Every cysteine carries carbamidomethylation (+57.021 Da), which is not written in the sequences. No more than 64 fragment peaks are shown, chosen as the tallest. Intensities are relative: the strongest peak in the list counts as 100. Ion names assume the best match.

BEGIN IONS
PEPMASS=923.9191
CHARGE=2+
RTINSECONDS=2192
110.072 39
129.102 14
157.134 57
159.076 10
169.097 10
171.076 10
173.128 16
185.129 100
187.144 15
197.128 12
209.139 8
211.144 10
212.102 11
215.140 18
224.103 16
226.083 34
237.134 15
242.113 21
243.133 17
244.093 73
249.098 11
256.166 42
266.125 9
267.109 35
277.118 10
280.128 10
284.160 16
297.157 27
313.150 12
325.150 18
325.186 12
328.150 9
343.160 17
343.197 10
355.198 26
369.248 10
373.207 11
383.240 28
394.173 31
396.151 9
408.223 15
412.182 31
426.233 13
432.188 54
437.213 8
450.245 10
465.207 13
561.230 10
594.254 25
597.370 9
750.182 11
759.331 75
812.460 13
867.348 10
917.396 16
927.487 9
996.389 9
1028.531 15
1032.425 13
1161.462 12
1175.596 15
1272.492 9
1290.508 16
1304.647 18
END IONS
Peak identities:
y3+ +HEF: 432.188
y4+ +E: 561.230
y6+ +PT: 759.331
y8+ +GT: 917.396
y9+ +D: 1032.425
y10+ +E: 1161.462
y11+ +E: 1290.508
b2+ +LA: 185.129
b3+ +A: 256.166
b4+ +S: 343.197
y2-H2O+: 277.118
y11-H2O+: 1272.492
b4-H2O+: 325.186
b5-H2O+: 426.233
a2+: 157.134
int PTE: 328.150
int ASTL: 373.207
int EHE: 396.151
int PTEH: 465.207
int PTEHE: 594.254
imm H: 110.072
Potential peptides:
1. LAASTLEEDGTPTEHEF	0.99
PTMs: none; Elemental formula: C79H119N19O32; Share of listed intensity explained: 43%; Backbone bonds with an ion: 10 of 16; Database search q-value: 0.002

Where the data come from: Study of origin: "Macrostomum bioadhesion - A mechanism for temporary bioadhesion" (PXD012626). Sample from Macrostomum lignano. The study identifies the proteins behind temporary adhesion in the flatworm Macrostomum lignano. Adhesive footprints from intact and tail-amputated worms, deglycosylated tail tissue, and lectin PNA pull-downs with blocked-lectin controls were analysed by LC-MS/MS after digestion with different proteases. The enzyme used for digestion was trypsin. The mass spectrometer used was Q Exactive, with HCD as the fragmentation method.